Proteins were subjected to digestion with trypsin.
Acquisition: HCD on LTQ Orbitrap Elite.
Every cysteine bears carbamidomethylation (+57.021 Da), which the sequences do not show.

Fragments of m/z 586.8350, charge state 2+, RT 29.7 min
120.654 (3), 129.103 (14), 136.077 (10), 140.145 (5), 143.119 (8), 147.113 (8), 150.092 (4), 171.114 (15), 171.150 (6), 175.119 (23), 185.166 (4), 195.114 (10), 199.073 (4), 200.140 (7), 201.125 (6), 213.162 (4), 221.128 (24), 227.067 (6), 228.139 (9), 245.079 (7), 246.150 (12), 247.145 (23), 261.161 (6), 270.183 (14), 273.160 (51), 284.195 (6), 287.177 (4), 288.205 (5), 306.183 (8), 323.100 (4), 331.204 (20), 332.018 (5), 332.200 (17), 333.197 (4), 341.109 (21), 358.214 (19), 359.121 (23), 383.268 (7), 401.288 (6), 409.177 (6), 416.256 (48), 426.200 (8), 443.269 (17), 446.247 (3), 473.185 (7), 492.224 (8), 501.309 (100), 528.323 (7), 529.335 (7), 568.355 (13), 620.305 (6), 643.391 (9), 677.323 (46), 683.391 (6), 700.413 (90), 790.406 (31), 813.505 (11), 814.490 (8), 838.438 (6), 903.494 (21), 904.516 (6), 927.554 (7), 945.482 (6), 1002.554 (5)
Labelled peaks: 143.119: a2, 171.114: b2, 175.119: y1, 270.183: b3, 383.268: b4, 620.305: y6, 677.323: y7, 790.406: y8, 903.494: y9, 1002.554: y10
Call: VAVLLGGTSAER
Match confidence: almost certain, 99%
Lower-ranked matches: nothing close
Molecular formula: C50H89N15O17; Monoisotopic mass: 1171.6561 Da; Intensity explained: 19%; Bond coverage: 6 of 11; Precursor neutral mass: 1171.655 Da; Order not shown by the fragments: V1-A2, G7-E11